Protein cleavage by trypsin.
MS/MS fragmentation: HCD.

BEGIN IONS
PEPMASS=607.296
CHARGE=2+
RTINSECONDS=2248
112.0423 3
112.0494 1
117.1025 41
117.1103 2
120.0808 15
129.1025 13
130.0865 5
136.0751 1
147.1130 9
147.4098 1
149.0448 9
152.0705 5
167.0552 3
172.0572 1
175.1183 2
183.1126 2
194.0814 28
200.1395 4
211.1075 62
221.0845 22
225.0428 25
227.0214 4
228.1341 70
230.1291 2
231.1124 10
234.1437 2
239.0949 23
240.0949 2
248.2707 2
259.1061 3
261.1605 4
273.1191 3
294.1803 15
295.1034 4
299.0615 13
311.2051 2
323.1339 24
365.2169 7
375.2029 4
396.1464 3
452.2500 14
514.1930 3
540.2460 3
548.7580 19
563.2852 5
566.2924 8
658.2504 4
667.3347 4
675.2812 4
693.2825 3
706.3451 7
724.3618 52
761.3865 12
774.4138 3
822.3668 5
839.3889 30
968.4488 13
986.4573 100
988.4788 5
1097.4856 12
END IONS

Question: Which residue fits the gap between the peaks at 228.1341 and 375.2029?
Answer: The interval measures 147.0688 and matches phenylalanine (F), residue mass 147.0684.

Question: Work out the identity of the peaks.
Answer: 120.0808 imm F | 129.1025 y1-H2O | 130.0865 y1-NH3 | 147.1130 y1 | 200.1395 a2 | 211.1075 b2-NH3 | 228.1341 b2 | 273.1191 internal GTN | 294.1803 y2 | 365.2169 y3 | 375.2029 b3 | 452.2500 y4 | 548.7580 y10-H2O++ | 566.2924 y5 | 667.3347 y6 | 706.3451 y7-H2O | 724.3618 y7 | 822.3668 y8-NH3 | 839.3889 y8 | 968.4488 y9-H2O | 986.4573 y9 | 1097.4856 y10-NH3

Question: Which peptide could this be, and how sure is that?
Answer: VQFDGTNSAFK
Reliability: 99%